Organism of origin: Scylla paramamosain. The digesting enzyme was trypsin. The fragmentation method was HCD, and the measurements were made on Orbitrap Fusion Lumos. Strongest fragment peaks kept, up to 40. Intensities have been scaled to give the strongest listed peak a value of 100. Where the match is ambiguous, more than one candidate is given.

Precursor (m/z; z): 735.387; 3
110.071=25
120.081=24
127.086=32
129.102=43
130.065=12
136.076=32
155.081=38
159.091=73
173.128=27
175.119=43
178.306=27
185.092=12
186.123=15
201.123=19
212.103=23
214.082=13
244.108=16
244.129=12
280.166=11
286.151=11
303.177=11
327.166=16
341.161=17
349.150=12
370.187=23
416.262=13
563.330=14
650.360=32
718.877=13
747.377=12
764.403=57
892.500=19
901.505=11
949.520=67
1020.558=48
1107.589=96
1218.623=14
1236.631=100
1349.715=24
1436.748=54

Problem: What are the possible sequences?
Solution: LGPGWTGVSIESAGKNSFIQR
Certainty: firm, 99%
Other possibilities: nothing close

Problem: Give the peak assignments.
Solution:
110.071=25 ?
120.081=24 imm(F)
127.086=32 internal-GP-CO
129.102=43 ?
130.065=12 ?
136.076=32 ?
155.081=38 internal-GP
159.091=73 imm(W)
173.128=27 internal-SI-CO
175.119=43 y1
178.306=27 ?
185.092=12 ?
186.123=15 internal-GK
201.123=19 internal-SI
212.103=23 internal-GPG
214.082=13 ?
244.108=16 internal-GW
244.129=12 internal-GVS
280.166=11 ?
286.151=11 y2-NH3
303.177=11 y2
327.166=16 ?
341.161=17 internal-PGW
349.150=12 internal-NSF
370.187=23 ?
416.262=13 y3
563.330=14 y4
650.360=32 y5
718.877=13 y13^2
747.377=12 y6-NH3
764.403=57 y6
892.500=19 y7
901.505=11 ?
949.520=67 y8
1020.558=48 y9
1107.589=96 y10
1218.623=14 y11-H2O
1236.631=100 y11
1349.715=24 y12
1436.748=54 y13

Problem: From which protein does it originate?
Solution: DnaJ homolog subfamily C member 10 (O3P69_013691, A0AAW0SR35), residues 145 to 165.